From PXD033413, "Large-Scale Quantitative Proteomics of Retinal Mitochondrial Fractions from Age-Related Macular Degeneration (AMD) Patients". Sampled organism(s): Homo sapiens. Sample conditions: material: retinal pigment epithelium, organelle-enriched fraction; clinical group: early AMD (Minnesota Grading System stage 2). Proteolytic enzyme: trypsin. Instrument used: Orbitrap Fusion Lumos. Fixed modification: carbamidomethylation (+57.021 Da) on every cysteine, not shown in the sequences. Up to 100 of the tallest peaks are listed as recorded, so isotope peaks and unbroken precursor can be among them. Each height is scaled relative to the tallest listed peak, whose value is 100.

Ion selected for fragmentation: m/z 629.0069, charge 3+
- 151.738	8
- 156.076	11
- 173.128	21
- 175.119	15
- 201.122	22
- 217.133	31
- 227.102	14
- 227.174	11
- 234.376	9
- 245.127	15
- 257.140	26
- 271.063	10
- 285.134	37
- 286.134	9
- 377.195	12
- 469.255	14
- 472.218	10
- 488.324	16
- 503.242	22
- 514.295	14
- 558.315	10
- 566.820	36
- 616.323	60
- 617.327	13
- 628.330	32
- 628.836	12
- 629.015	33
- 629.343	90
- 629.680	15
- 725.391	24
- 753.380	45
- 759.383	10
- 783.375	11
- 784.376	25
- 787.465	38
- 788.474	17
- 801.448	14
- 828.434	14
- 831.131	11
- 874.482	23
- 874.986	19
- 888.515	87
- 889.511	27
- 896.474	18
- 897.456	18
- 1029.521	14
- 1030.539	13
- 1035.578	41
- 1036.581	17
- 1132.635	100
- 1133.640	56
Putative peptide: HFFALHPFTGELSLLR (confidence 99%)
Mods: none
Elemental formula: C91H133N23O21
Mass error: -3.1 ppm
Cleavages seen: 10 of 15
Source protein: Protocadherin-15 (PCDH15, Q96QU1)
Protein positions: 863-878
Taxon: Homo sapiens
Order not fixed by the main ion series: F3-A4, G10-L12, S13-L15
Labelled peaks: 173.13 -> int(LS-CO), 175.12 -> y1, 201.12 -> int(LS), 217.13 -> int(PF-CO), 227.17 -> int(LL), 245.13 -> int(PF), 257.14 -> a2, 285.13 -> b2, 286.13 -> b2 13C, 377.20 -> b6++, 469.26 -> int(FALH), 488.32 -> y4, 503.24 -> b4, 558.32 -> y10-NH3++, 566.82 -> y10++, 616.32 -> b5, 617.33 -> b5 13C, 725.39 -> a6, 753.38 -> b6, 787.47 -> y7, 788.47 -> y7 13C, 874.48 -> y15++, 874.99 -> y15++ 13C, 888.52 -> y8, 889.51 -> y8 13C, 1035.58 -> y9, 1036.58 -> y9 13C, 1132.64 -> y10, 1133.64 -> y10 13C